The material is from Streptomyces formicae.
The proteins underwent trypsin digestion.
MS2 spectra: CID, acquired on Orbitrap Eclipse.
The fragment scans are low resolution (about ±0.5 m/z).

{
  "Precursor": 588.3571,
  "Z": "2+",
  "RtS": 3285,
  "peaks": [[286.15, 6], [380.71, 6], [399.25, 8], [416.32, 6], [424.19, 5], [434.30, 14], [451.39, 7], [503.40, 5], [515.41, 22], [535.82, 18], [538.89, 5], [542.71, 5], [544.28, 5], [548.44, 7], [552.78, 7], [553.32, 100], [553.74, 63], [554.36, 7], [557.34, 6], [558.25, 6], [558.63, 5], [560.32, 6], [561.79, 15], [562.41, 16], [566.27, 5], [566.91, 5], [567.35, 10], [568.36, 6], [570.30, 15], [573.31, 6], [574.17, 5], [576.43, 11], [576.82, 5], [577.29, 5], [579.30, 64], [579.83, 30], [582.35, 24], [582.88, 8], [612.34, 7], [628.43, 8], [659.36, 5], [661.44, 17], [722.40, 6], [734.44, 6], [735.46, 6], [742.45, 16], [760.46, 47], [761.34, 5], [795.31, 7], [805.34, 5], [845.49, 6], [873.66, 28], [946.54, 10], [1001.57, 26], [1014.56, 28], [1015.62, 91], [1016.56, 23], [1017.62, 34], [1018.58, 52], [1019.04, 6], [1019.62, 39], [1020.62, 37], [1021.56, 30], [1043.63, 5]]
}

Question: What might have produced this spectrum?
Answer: [TMTpro]-ENLVIQR, probability 0.98

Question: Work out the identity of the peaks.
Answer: 286.15 y_2-NH3; 399.25 y_3-NH3; 416.32 y_3; 434.30 b_1; 515.41 y_4; 548.44 b_2; 579.30 parent-H2O^2+; 628.43 y_5; 661.44 b_3; 742.45 y_6; 760.46 b_4; 761.34 b_4 M+1; 873.66 b_5; 1001.57 b_6

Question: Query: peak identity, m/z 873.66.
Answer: The m/z 873.66 peak is b_5, meaning the first 5 residues (ENLVI), charge 1+.